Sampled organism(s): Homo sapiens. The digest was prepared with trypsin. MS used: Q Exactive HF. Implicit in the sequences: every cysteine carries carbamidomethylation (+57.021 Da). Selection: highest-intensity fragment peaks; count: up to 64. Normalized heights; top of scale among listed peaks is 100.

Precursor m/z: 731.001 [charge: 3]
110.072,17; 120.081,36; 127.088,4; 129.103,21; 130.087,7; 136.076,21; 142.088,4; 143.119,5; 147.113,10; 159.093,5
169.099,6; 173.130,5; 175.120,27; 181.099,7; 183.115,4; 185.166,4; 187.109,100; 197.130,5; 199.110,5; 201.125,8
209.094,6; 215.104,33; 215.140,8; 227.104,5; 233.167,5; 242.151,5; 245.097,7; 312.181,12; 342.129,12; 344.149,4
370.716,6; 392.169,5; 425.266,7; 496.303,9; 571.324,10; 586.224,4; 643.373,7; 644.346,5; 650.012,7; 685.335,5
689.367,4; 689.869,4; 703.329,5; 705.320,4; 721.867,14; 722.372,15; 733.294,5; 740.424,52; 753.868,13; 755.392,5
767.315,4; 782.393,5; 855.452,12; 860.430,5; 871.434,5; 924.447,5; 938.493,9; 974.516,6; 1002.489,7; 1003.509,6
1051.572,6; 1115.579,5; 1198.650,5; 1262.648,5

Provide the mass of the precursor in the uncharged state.
2189.981 Da [(m/z − 1.00728) × 3].

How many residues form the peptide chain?
Peptide length = 18 residues.

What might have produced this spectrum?
  DVEPEDPM(ox)FLM(ox)DPFAIHR (confident)

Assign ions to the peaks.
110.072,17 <immonium H>; 120.081,36 <immonium F>; 127.088,4 <none>; 129.103,21 <none>; 130.087,7 <none>; 136.076,21 <none>; 142.088,4 <none>; 143.119,5 <none>; 147.113,10 <none>; 159.093,5 <none>
169.099,6 <none>; 173.130,5 <none>; 175.120,27 <y1+>; 181.099,7 <none>; 183.115,4 <none>; 185.166,4 <none>; 187.109,100 <a2+>; 197.130,5 <none>; 199.110,5 <int EP-CO>; 201.125,8 <none>
209.094,6 <int EP-H2O>; 215.104,33 <b2+>; 215.140,8 <none>; 227.104,5 <int EP>; 233.167,5 <none>; 242.151,5 <none>; 245.097,7 <int PM(ox)>; 312.181,12 <y2+>; 342.129,12 <int PED>; 344.149,4 <b3+>
370.716,6 <y6++>; 392.169,5 <int PM(ox)F>; 425.266,7 <y3+>; 496.303,9 <y4+>; 571.324,10 <none>; 586.224,4 <int PEDPM(ox)>; 643.373,7 <y5+>; 644.346,5 <none>; 650.012,7 <none>; 685.335,5 <none>
689.367,4 <none>; 689.869,4 <none>; 703.329,5 <none>; 705.320,4 <none>; 721.867,14 <y12-CH4SO++>; 722.372,15 <y12-CH4SO++ 13C>; 733.294,5 <int PEDPM(ox)F>; 740.424,52 <y6+>; 753.868,13 <y12++>; 755.392,5 <none>
767.315,4 <int PM(ox)FLM(ox)D>; 782.393,5 <none>; 855.452,12 <y7+>; 860.430,5 <none>; 871.434,5 <none>; 924.447,5 <none>; 938.493,9 <y8-CH4SO+>; 974.516,6 <none>; 1002.489,7 <y8+>; 1003.509,6 <none>
1051.572,6 <y9-CH4SO+>; 1115.579,5 <y9+>; 1198.650,5 <y10-CH4SO+>; 1262.648,5 <y10+>

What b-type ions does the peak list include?
b2 and b3.

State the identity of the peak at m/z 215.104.
What appears at m/z 215.104 is b2+, namely the first 2 residues (DV), charge 1+.

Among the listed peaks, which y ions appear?
y1, y2, y3, y4, y5, y6, y7, y8, y9, y10 and y12.